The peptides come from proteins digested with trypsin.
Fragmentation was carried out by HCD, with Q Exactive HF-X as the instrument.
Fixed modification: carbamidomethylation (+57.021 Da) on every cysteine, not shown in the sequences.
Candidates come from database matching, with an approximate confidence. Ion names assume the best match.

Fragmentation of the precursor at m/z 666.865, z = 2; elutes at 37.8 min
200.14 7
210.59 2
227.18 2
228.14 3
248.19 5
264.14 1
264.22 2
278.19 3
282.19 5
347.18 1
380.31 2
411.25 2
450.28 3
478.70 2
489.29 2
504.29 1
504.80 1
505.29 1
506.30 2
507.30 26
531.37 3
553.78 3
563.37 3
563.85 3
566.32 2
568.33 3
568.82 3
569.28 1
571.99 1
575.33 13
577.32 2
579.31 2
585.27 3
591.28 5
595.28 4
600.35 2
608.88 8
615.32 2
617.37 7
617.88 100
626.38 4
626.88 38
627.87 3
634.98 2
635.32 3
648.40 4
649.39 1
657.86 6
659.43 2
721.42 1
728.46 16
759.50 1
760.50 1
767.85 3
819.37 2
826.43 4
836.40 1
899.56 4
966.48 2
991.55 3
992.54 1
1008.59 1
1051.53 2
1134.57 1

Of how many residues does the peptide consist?
11 residues in total.

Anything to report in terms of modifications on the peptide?
Yes, it is modified: a heavy SILAC label on R6, phosphorylation on S7 and a heavy SILAC label on R11.

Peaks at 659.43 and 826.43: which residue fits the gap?
The gap comes to 167.00. The residue that fits is serine (S) with phosphorylation, residue mass 167.00.

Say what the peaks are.
internal IN-CO at 200.14, b2 at 227.18, internal IN at 228.14, y2 at 282.19, y4-H2O at 489.29, y9-H3PO4^2+ at 504.80, y4 at 507.30, y9^2+ at 553.78, parent-H3PO4^2+ at 617.88, parent-H2O^2+ at 657.86, b6 at 659.43, b7-H3PO4 at 728.46, b7 at 826.43, y6 at 836.40, y9-H3PO4 at 1008.59, b9 at 1051.53, b10-H2O at 1134.57

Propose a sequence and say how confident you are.
LINGVR(+6)S(ph)PQTR(+6), 98%

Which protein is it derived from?
La-related protein 4B (LARP4B, Q92615), residues 445 to 455.

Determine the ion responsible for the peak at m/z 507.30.
The peak at m/z 507.30 is the ion y4, which here means the last 4 residues (PQTR), charge 1+.

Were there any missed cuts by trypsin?
None present.

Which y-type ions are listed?
y2, y4, y6 and y9.